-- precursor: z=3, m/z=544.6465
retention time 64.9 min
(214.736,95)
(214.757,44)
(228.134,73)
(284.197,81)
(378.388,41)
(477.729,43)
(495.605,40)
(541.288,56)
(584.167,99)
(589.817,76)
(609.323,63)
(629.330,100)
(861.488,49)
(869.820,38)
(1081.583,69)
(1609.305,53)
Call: AVLLGPPGAGK[+42.0106]GTQAPR (highly likely, 90%)
Modified residues: acetylation on K11
Elemental formula: C72H122N22O21
Calculated monoisotopic mass: 1630.9155 Da
Mass error: +1.3 ppm
Bond coverage: 4 of 16
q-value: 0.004
Protein match: Adenylate kinase 2, mitochondrial (AK2, P54819)
Protein positions: 18-34
Order not fixed by the main ion series: A1-L3, L4-G5, P7-K11, G12-R17
Peak annotations:
(214.736,95) [?]
(214.757,44) [?]
(228.134,73) [int GK[+42.0106]]
(284.197,81) [b3]
(378.388,41) [?]
(477.729,43) [?]
(495.605,40) [?]
(541.288,56) [y11 2+]
(584.167,99) [?]
(589.817,76) [y12 2+]
(609.323,63) [y13-H2O 2+]
(629.330,100) [y6]
(861.488,49) [?]
(869.820,38) [?]
(1081.583,69) [y11]
(1609.305,53) [?]

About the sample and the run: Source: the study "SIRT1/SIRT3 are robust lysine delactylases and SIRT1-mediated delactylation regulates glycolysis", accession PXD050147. The biological source of the sample is Homo sapiens. Digestion enzyme: trypsin. The mass spectrometer used was Q Exactive HF, with HCD as the fragmentation method.